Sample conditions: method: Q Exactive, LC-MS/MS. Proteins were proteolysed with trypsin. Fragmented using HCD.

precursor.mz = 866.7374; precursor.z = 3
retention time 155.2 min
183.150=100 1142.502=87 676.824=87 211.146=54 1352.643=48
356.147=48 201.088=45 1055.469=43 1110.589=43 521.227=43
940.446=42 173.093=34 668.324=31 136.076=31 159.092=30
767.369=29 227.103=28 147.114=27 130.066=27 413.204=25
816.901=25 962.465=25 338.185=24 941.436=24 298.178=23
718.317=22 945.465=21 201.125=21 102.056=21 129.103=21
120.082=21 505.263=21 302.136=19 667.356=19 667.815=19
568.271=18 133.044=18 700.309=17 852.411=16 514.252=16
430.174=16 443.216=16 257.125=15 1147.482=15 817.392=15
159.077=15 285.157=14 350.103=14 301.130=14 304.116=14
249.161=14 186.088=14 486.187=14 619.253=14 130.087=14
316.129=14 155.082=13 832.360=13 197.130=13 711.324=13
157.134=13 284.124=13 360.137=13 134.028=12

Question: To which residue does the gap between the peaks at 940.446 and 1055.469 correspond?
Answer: The two peaks differ by 115.023; this matches asparagine (N) with deamidation, residue mass 115.027.

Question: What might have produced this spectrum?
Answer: SATC[Carbamidomethyl]AQVNWEVPLSN[Deamidated]GTDVTEYR (very high, 99%)

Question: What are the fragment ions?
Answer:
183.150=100 [none] 1142.502=87 [y10] 676.824=87 [y12²⁺] 211.146=54 [none] 1352.643=48 [y12]
356.147=48 [none] 201.088=45 [none] 1055.469=43 [y9] 1110.589=43 [none] 521.227=43 [none]
940.446=42 [y8] 173.093=34 [none] 668.324=31 [none] 136.076=31 [Imm-Y] 159.092=30 [Imm-W]
767.369=29 [none] 227.103=28 [none] 147.114=27 [none] 130.066=27 [none] 413.204=25 [int PLSN[Deamidated]]
816.901=25 [none] 962.465=25 [none] 338.185=24 [y2] 941.436=24 [none] 298.178=23 [int PLS]
718.317=22 [b7] 945.465=21 [none] 201.125=21 [none] 102.056=21 [Imm-E] 129.103=21 [none]
120.082=21 [none] 505.263=21 [none] 302.136=19 [none] 667.356=19 [none] 667.815=19 [y12-H2O²⁺]
568.271=18 [y4] 133.044=18 [Imm-C(cam)] 700.309=17 [b7-H2O] 852.411=16 [none] 514.252=16 [none]
430.174=16 [int NWE] 443.216=16 [none] 257.125=15 [none] 1147.482=15 [b10] 817.392=15 [none]
159.077=15 [b2] 285.157=14 [none] 350.103=14 [none] 301.130=14 [none] 304.116=14 [none]
249.161=14 [none] 186.088=14 [none] 486.187=14 [none] 619.253=14 [b6] 130.087=14 [none]
316.129=14 [none] 155.082=13 [none] 832.360=13 [b8] 197.130=13 [none] 711.324=13 [none]
157.134=13 [none] 284.124=13 [none] 360.137=13 [int C[Carbamidomethyl]AQ] 134.028=12 [none]

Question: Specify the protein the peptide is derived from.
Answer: Fibronectin type-III domain-containing protein 3A (FNDC3A, Q9Y2H6), residues 771 to 793.